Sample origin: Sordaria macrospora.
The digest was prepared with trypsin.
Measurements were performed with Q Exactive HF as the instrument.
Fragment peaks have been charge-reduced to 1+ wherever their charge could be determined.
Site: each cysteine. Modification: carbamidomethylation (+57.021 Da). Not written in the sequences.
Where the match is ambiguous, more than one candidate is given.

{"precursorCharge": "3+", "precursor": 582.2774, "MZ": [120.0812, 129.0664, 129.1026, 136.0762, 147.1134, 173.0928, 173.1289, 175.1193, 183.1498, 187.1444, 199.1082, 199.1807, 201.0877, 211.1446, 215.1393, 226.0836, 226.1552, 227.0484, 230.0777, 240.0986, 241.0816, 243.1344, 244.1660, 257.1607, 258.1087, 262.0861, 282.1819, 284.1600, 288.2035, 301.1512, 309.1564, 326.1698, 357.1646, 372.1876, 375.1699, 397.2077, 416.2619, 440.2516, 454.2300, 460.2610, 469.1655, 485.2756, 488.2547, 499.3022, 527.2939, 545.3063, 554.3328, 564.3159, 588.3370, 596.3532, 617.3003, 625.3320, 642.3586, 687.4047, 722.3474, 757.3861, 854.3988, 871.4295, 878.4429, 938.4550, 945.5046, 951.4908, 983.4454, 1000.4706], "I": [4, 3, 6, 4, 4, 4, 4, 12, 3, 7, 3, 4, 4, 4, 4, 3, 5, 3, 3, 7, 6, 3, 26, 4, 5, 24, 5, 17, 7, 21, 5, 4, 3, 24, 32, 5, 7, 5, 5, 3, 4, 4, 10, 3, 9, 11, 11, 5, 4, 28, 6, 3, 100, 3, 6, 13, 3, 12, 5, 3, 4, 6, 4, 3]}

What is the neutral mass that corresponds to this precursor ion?
Multiplying (m/z − 1.00728) by 3 gives a neutral mass of 1743.810 Da.

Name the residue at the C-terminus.
Arginine (R).

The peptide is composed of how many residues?
Residues: 14.

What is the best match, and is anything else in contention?
1. TCLLEQENDPT(+27.99)QLR (confidence 90%)

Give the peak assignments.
[(175.1193, "y1"), (288.2035, "y2"), (416.2619, "y3"), (545.3063, "y4"), (642.3586, "y5"), (757.3861, "y6"), (871.4295, "y7"), (1000.4706, "y8"), (262.0861, "b2"), (375.1699, "b3"), (488.2547, "b4"), (617.3003, "b5"), (527.2939, "y4-H2O"), (625.3320, "y5-NH3"), (854.3988, "y7-NH3"), (983.4454, "y8-NH3"), (460.2610, "a4"), (215.1393, "internal-LE-CO"), (230.0777, "internal-ND"), (240.0986, "internal-EQ-H2O"), (243.1344, "internal-LE"), (258.1087, "internal-EQ")]

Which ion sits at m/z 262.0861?
The ion b2 accounts for m/z 262.0861: the first 2 residues (TC), charge 1+.

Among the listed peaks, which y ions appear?
y1, y2, y3, y4, y5, y6, y7 and y8.